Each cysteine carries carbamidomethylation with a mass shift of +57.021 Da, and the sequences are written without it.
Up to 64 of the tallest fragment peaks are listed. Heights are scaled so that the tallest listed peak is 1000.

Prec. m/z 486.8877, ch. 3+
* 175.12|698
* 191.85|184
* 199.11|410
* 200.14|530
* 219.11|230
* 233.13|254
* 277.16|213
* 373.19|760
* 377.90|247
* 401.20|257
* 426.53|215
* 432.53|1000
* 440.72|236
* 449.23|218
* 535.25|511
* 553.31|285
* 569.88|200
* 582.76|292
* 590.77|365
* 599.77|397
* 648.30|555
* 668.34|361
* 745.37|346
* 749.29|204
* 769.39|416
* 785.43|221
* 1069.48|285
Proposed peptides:
#1 YPEGDQTDSYKR (high)
Elemental formula: C62H91N17O24; Calculated monoisotopic mass: 1457.6423 Da; Mass error: -0.7 ppm; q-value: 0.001; Protein match: acireductone dioxygenase (Fe(2+)-requiring) (RvY_04523-1, A0A1D1UVG6); Organism: Ramazzottius varieornatus; Observed mass: 1457.641 Da
Ions assigned: 432.53 (y11+++), 175.12 (y1+), 648.30 (y11++), 535.25 (y9++), 769.39 (y6+), 599.77 (y10++), 590.77 (y10-H2O++), 668.34 (y5+), 553.31 (y4+), 1069.48 (y9+), 233.13 (a2+), 440.72 (y7-NH3++), 449.23 (y7++), 277.16 (y4++)

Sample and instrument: Organisms in this study: Ramazzottius varieornatus and Hypsibius exemplaris. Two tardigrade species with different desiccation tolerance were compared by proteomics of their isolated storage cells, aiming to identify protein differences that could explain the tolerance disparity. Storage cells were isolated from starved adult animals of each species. The sample: material: storage cells; treatment: starved 48 h. The peptides result from digestion with trypsin. Note that the data were acquired on Orbitrap Exploris 480 with HCD fragmentation.